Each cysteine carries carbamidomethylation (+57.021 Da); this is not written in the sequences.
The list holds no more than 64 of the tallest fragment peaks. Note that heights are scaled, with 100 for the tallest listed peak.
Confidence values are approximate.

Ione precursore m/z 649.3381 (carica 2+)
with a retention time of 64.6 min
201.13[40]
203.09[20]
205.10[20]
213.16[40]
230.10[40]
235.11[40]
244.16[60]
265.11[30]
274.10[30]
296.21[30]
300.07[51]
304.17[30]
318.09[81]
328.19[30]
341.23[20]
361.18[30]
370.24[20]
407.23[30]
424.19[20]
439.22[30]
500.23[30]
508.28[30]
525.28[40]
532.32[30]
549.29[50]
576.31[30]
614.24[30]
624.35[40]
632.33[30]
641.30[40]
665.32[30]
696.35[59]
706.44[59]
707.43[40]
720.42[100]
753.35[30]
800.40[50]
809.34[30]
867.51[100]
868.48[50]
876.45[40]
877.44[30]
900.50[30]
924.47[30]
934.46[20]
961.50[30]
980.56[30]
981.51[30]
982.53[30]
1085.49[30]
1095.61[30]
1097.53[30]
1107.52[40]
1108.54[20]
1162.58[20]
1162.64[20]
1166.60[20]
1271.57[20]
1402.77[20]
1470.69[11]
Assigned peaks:
244.16  y2+
318.09  b3+
407.23  y3+
508.28  y4+
720.42  y6+
867.51  y7+
1095.61  y9+
Match: DSDIFLVTYPK (confidence 99%)
Modifications: none
Formula: C61H92N12O19
Calculated monoisotopic mass: 1296.6602 Da
Precursor error: +1.1 ppm
Cleavages seen: 7 of 10

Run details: Sample origin: Oncorhynchus mykiss. Rainbow trout were bath-exposed to Yersinia ruckeri biotype 1 (CSF007-82) or biotype 2 (A7959-11), or mock-exposed to sterile broth, and the posterior intestinal mucosa was sampled to profile proteome changes. Pools of three fish form three biological replicates per group; these runs are the information-dependent acquisition runs at 3 days post exposure. Recorded for this sample: material: posterior intestinal mucosa; treatment: Yersinia ruckeri biotype 2 (A7959-11) bath exposure; time: 3 days post exposure; extract: FASP tryptic digest. The digestion used trypsin. Source instrument: TripleTOF 5600.